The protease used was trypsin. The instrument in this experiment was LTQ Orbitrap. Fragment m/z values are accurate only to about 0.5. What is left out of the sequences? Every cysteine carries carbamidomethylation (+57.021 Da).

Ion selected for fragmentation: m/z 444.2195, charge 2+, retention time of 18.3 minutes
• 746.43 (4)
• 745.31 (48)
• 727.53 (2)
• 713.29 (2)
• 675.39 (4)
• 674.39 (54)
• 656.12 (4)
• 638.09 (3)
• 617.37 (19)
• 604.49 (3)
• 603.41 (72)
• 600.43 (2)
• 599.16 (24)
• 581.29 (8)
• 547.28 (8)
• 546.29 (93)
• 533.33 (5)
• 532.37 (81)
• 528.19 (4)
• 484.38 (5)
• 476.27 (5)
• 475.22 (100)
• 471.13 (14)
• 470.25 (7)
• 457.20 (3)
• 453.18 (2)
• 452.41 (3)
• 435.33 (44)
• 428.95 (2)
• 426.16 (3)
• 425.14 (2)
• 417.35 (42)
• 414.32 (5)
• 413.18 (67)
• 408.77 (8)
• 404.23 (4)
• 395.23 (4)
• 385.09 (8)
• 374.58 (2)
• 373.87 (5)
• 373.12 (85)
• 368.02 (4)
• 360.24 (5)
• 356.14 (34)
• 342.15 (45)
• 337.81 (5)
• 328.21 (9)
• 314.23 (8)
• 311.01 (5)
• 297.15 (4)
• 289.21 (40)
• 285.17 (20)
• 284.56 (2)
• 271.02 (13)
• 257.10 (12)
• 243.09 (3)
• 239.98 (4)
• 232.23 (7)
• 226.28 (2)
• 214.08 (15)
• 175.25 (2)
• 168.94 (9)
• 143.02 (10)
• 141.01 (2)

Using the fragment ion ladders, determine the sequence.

The precursor appears at m/z 444.2195 with charge 2+; its neutral mass is 886.424 Da.

The y series goes from the C-terminus, and its starting value is water plus a proton (19.018):
y1 175.25: +156.23 = R
y2 232.23: +56.98 = G
y3 289.21: +56.98 = G
y4 360.24: +71.03 = A
y5 417.35: +57.11 = G
y6 532.37: +115.02 = D
y7 603.41: +71.04 = A
y8 674.39: +70.98 = A
y9 745.31: +70.92 = A
Gap from the last y ion to MH+: 142.12 = maybe A + A

b ions in order from the N-terminus, measured from a proton (1.007):
b2 143.02: +142.01 = maybe A + A
b3 214.08: +71.06 = A
b4 285.17: +71.09 = A
b5 356.14: +70.97 = A
b6 471.13: +114.99 = D
b7 528.19: +57.06 = G
b8 599.16: +70.97 = A
b ion 713.29: +114.13 = maybe N, or G + G
Subtract the last b ion from the whole peptide (MH+, less water): 156.13 = R

Partial sequence: [gap 142.01]AAADGAGGR.

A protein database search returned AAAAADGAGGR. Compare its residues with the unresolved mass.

AA accounts for the 142.01 gap (calc. 142.074).
The peptide's calculated mass is 886.426 Da.

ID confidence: 99%
Peak labels:
y1 175.25
y2 232.23
y3 289.21
y4 360.24
y5 417.35
y6 532.37
y7 603.41
y8 674.39
y9 745.31
y9++ 373.12
y10++ 408.77
b2 143.02
b3 214.08
b4 285.17
b5 356.14
b6 471.13
b7 528.19
b8 599.16
b10 713.29
y3-H2O 271.02
y4-H2O 342.15
b8-H2O 581.29
a4 257.10
a5 328.21
precursor-H2O++ 435.33
y6 isotope 533.33
y7 isotope 604.49
y8 isotope 675.39
y9 isotope 746.43